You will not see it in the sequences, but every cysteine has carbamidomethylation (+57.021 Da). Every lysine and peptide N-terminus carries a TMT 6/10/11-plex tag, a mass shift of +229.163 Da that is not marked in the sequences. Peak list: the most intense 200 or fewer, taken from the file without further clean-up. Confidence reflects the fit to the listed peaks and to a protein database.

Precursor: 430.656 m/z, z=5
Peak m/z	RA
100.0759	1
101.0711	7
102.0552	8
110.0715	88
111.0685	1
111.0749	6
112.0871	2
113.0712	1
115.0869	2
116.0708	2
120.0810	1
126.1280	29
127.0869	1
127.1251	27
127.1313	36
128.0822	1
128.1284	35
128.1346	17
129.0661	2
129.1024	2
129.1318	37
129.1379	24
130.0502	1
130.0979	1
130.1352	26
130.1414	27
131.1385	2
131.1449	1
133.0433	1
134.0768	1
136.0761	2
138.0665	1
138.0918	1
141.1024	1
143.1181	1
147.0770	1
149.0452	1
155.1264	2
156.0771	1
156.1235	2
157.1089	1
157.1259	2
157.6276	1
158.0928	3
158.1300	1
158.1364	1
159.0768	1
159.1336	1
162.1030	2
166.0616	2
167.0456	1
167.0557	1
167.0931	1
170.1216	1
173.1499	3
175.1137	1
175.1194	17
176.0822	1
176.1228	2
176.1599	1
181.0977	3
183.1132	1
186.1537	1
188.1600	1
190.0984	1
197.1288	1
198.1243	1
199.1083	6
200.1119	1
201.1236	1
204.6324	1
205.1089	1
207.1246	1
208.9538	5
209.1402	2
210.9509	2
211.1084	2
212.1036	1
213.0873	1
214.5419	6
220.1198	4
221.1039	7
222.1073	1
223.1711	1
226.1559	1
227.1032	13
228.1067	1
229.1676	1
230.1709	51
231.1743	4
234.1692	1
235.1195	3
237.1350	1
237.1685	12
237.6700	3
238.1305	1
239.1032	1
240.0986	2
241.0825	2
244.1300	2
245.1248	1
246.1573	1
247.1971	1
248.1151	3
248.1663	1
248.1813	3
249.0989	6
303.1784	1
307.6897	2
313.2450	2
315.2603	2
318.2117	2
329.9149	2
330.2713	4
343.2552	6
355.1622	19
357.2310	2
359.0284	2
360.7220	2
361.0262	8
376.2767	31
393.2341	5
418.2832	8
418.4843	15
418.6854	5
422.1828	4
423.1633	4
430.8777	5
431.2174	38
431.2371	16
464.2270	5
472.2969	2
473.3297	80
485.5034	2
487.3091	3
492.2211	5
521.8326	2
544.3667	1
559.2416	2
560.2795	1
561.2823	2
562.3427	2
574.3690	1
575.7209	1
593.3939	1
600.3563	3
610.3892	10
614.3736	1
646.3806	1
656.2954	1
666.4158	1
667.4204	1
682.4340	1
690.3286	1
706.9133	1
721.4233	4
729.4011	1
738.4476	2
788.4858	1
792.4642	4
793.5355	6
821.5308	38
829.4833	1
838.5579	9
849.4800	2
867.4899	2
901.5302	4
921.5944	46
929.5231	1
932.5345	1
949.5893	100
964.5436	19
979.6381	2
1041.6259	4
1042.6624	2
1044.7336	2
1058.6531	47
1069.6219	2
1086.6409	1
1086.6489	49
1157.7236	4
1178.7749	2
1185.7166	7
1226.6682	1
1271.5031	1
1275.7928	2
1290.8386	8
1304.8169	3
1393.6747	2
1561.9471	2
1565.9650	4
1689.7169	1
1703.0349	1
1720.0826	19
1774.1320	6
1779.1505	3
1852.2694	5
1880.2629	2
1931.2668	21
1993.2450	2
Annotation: 376.2767 = y1+ | 473.3297 = y2+ | 237.1685 = y2++ | 610.3892 = y3+ | 738.4476 = y4+ | 867.4899 = y5+ | 964.5436 = y6+ | 393.2341 = b1+ | 821.5308 = b3+ | 949.5893 = b4+ | 1086.6489 = b5+ | 1185.7166 = b6+ | 721.4233 = y4-NH3+ | 849.4800 = y5-H2O+ | 1069.6219 = b5-NH3+ | 793.5355 = a3+ | 921.5944 = a4+ | 1058.6531 = a5+ | 1157.7236 = a6+ | 197.1288 = internal VP | 199.1083 = internal PE-CO | 207.1246 = internal HP-CO | 209.1402 = internal HV-CO | 227.1032 = internal PE | 235.1195 = internal HP | 237.1350 = internal HV | 355.1622 = internal PEQ | 492.2211 = internal PEQH | 101.0711 = immonium Q | 102.0552 = immonium E | 110.0715 = immonium H | 136.0761 = immonium Y | 230.1709 = tag ion | 126.1280 = reporter | 127.1251 = reporter | 127.1313 = reporter | 128.1284 = reporter | 128.1346 = reporter | 129.1318 = reporter | 129.1379 = reporter | 130.1352 = reporter | 130.1414 = reporter | 131.1385 = reporter | 131.1449 = reporter | 111.0749 = immonium H isotope | 200.1119 = internal PE-CO isotope | 228.1067 = internal PE isotope | 231.1743 = tag ion isotope | 237.6700 = y2++ isotope
Match: YAKQHVPEQHPK - almost certain
Modified residues: only the fixed ones | Calculated monoisotopic mass: 2148.2412 Da | Bonds covered: 10 of 11 | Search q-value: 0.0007 | Source protein: Protein unc-45 homolog A (UNC45A, Q9H3U1) | Organism: Homo sapiens | Observed mass: 2148.244 Da

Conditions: The sample is from Homo sapiens. Experimental condition: strain: iPSC line with NKX2-1 GFP and SFTPC tdTomato reporters; material: iPSC-derived alveolar epithelial type 2 cells; genotype: doxycycline-inducible KRAS G12D in AAVS1; extract: whole proteome; tmt mix: doxycycline vs vehicle. The digesting enzyme was trypsin. Data acquired on Q Exactive HF-X. Where isotope peaks gave a fragment's charge, it was converted to its singly charged m/z.